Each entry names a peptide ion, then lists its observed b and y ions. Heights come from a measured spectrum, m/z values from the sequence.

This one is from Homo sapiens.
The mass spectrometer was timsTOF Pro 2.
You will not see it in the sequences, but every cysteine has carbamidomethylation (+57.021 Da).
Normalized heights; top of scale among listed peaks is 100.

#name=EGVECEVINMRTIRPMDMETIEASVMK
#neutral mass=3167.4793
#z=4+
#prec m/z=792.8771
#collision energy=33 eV
# mass|I|annotation
464.254|100.0|y4
389.212|99.3|y7²⁺
278.153|79.8|y2
439.736|67.2|y8²⁺
664.333|62.0|y6
1146.018|56.0|b19²⁺
415.182|50.7|b4
575.213|48.5|b5
777.417|37.3|y7
878.465|37.3|y8

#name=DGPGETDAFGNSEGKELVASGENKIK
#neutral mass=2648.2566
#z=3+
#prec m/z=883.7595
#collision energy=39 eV
# mass|I|annotation
796.329|100.0|b16²⁺
456.173|95.9|b5
1047.029|80.6|y20²⁺
1267.622|78.8|y25²⁺
953.997|77.6|y18²⁺
902.405|72.4|b18²⁺
686.893|71.8|y13²⁺
852.871|65.9|b17²⁺
846.468|65.3|y8
751.415|60.6|y14²⁺
851.952|52.3|y16²⁺
989.516|50.0|y19²⁺
880.463|41.2|y17²⁺
945.536|41.2|y9
1148.449|39.4|b12
1162.074|37.1|y22²⁺
557.220|35.3|b6
1591.651|33.5|b16
1187.663|32.3|y11
1190.585|31.8|y23²⁺
743.284|31.2|b8
1097.553|27.6|y21²⁺
890.353|11.8|b9

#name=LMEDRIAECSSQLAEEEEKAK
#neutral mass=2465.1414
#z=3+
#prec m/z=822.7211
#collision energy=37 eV
# mass|I|annotation
933.452|100.0|y8
646.784|84.1|b11²⁺
674.833|80.9|y12²⁺
489.201|78.3|b4
1125.007|77.7|b19²⁺
467.230|74.5|y8²⁺
604.330|70.7|y5
431.711|67.5|y7²⁺
710.813|65.6|b12²⁺
523.772|63.7|y9²⁺
958.466|63.7|b8
1160.525|63.7|b20²⁺
767.355|63.0|b13²⁺
758.387|62.4|b6
479.737|61.1|b8²⁺
867.395|57.3|b15²⁺
1111.516|56.7|y19²⁺
603.268|55.4|b10²⁺
802.874|55.4|b14²⁺
587.801|48.4|y10²⁺
631.317|47.8|y11²⁺
1174.595|47.8|y10
733.373|42.7|y6
829.424|42.7|b7
1046.536|41.4|y9
1420.620|41.4|b12
819.370|40.8|y14²⁺
1046.994|40.8|y18²⁺
1205.529|40.8|b10
1118.497|38.2|b9
862.415|36.9|y7
1292.561|36.3|b11
996.438|35.7|b17²⁺
1261.627|32.5|y11
475.287|14.6|y4
1533.704|12.7|b13

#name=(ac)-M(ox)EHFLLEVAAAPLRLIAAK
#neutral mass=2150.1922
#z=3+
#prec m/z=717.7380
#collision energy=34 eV
# mass|I|annotation
529.255|100.0|b8²⁺
603.223|91.6|b4
512.337|85.8|y10²⁺
415.199|80.7|b6²⁺
718.453|80.7|y14²⁺
952.630|65.8|y9
600.292|64.5|b10²⁺
932.013|63.2|b16²⁺
967.532|61.3|b17²⁺
848.530|60.6|y16²⁺
1270.614|58.7|b11
917.059|58.1|y17²⁺
597.390|57.4|y12²⁺
1003.051|56.8|b18²⁺
981.580|54.8|y18²⁺
716.307|53.6|b5
564.773|52.2|b9²⁺
881.593|51.6|y8
476.819|50.3|y9²⁺
829.391|45.2|b6
1057.502|39.4|b8
441.300|35.5|y8²⁺
1094.704|34.8|y11
1199.577|34.8|b10
456.155|26.4|b3
958.434|25.8|b7

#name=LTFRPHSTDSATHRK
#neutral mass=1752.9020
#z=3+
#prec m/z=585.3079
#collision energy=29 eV
# mass|I|annotation
541.320|100.0|y4
820.916|92.7|y14²⁺
618.808|72.3|y11²⁺
699.390|67.2|y6
501.752|66.7|y9²⁺
915.464|64.4|y8
770.392|60.4|y13²⁺
612.358|59.3|y5
1002.496|50.8|y9
615.361|46.9|b5
440.273|36.7|y3

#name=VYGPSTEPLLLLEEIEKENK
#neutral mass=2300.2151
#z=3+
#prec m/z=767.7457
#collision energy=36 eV
# mass|I|annotation
1020.049|100.0|y18²⁺
991.538|41.0|y17²⁺
390.198|25.7|y3
566.298|20.8|y9²⁺
263.139|19.8|b2
943.012|19.7|y16²⁺
899.496|19.5|y15²⁺
320.160|18.9|b3
679.382|18.3|y11²⁺
445.235|17.9|y7²⁺
956.519|17.9|b17²⁺
848.972|17.1|y14²⁺
647.336|16.9|y5
760.420|14.4|y6
261.156|13.4|y2
1101.581|13.4|y19²⁺
1357.757|13.4|y11
518.293|13.2|y4
784.451|12.3|y13²⁺
1021.041|12.1|b18²⁺
1018.505|11.7|y8
1131.589|11.7|y9
1244.673|11.1|y10
1057.556|10.7|b10
889.463|8.9|y7
944.472|7.8|b9
1170.641|7.8|b11
605.293|7.6|b6
1470.841|7.6|y12
1567.894|6.4|y13
734.336|4.1|b7

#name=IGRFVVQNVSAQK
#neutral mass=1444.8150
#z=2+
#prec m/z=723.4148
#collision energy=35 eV
# mass|I|annotation
346.208|100.0|y3
433.241|99.5|y4
672.419|90.2|b6
275.171|82.4|y2
1013.589|79.9|b9
800.478|67.1|b7
573.351|57.4|b5
1100.621|49.5|b10
774.410|46.6|y7
646.352|45.6|y6
873.479|44.6|y8
1171.658|43.6|b11
1299.717|42.7|b12
532.309|36.8|y5
474.282|30.9|b4
914.521|30.4|b8
1119.616|27.0|y10
972.547|24.5|y9

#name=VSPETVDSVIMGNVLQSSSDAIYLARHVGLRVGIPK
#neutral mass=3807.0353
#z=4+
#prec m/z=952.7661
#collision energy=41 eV
# mass|I|annotation
882.044|100.0|y16²⁺
789.983|96.5|y14²⁺
728.346|80.0|b7
1134.135|74.3|y21²⁺
1190.677|71.4|y22²⁺
983.073|70.0|y18²⁺
1070.105|67.9|y20²⁺
1391.263|67.9|y26²⁺
1026.589|59.3|y19²⁺
244.166|57.1|y2
939.557|54.3|y17²⁺
1027.531|50.7|b10
1329.635|49.3|b13
839.546|47.9|y8
1240.211|45.7|y23²⁺
815.378|45.0|b8
914.447|32.1|b9
613.319|23.6|b6
514.251|21.4|b5
1158.571|21.4|b11
1325.743|18.6|y25²⁺
284.160|6.4|b3

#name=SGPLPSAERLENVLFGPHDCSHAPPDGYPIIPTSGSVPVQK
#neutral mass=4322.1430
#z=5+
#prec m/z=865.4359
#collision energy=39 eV
# mass|I|annotation
500.277|100.0|y10²⁺
801.446|81.2|y8
570.361|69.1|y5
556.819|65.7|y11²⁺
374.240|63.3|y3
471.293|54.6|y4
661.888|54.6|y13²⁺
1236.590|48.8|b23²⁺
926.496|47.3|y18²⁺
999.547|46.4|y10
714.414|42.5|y7
1074.060|42.5|y21²⁺
626.320|38.6|b12²⁺
743.419|35.7|y14²⁺
902.494|34.3|y9
1132.542|31.9|b21²⁺
1606.267|30.9|b30²⁺
1112.631|30.4|y11
951.497|15.5|b18²⁺
1610.854|15.0|b15
1542.853|4.3|y15

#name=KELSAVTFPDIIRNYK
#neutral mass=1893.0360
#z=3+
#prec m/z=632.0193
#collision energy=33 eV
# mass|I|annotation
509.788|100.0|y8²⁺
806.488|46.5|y6
628.366|39.8|b6
818.956|34.9|y14²⁺
718.898|31.8|y12²⁺
883.478|31.8|y15²⁺
529.298|29.5|b5
371.229|29.2|b3
403.748|27.9|y6²⁺
762.414|23.0|y13²⁺
683.380|22.0|y11²⁺
1088.562|22.0|b10
633.846|20.9|y10²⁺
693.404|20.4|y5
458.261|20.2|b4
1266.684|20.2|y10
580.320|17.8|y4
1018.568|14.5|y8
876.483|14.0|b8
921.515|13.2|y7
1365.753|11.4|y11
729.414|9.3|b7
1201.646|7.0|b11
438.745|5.7|b8²⁺
1165.636|5.7|y9
1436.790|5.7|y12